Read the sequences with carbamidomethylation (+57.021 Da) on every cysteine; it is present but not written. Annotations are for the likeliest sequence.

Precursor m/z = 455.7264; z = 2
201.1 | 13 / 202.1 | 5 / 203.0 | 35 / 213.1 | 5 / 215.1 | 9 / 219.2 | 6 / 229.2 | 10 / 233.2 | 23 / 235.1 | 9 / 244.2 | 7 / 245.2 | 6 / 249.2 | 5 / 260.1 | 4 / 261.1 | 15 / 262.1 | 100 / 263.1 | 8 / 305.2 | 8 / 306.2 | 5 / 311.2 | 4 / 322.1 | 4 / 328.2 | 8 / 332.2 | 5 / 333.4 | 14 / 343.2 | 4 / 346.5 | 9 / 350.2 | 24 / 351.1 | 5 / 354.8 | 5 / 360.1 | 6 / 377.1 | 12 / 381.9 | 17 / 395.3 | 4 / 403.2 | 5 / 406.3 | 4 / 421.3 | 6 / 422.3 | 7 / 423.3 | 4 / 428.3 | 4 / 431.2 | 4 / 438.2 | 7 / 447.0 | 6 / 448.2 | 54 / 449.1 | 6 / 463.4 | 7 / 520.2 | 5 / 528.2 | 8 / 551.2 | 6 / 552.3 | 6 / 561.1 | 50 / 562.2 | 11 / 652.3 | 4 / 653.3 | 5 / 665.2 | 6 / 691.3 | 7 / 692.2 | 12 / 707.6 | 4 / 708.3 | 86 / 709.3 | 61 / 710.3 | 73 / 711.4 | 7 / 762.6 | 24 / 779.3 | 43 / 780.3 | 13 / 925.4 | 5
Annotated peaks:
262.1 y2+
377.1 y3+
448.2 y4+
561.1 y5+
708.3 y6+
779.3 y7+
203.0 b2+
350.2 b3+
244.2 y2-H2O+
360.1 y3-NH3+
431.2 y4-NH3+
691.3 y6-NH3+
332.2 b3-H2O+
322.1 a3+
351.1 b3+ M+1
449.1 y4+ M+1
562.2 y5+ M+1
780.3 y7+ M+1
Match: MAFLADSR
Match confidence: 0.99
Other candidates: n/a
Calculated mass: 909.4378 Da; Precursor error: +0.4 ppm; Organism: Bacillus subtilis; Residues whose order the peaks leave open: S7-R8

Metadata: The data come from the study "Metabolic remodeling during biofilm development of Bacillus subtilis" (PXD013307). Source species: Bacillus subtilis subsp. subtilis NCIB 3610 = ATCC 6051 = DSM 10. Sample details: strain: NCIB 3610; material: pellicle biofilm cells; time: 32 h. Protease: trypsin. Dissociation method: HCD. Fragment masses are of low resolution, good to about 0.5 m/z.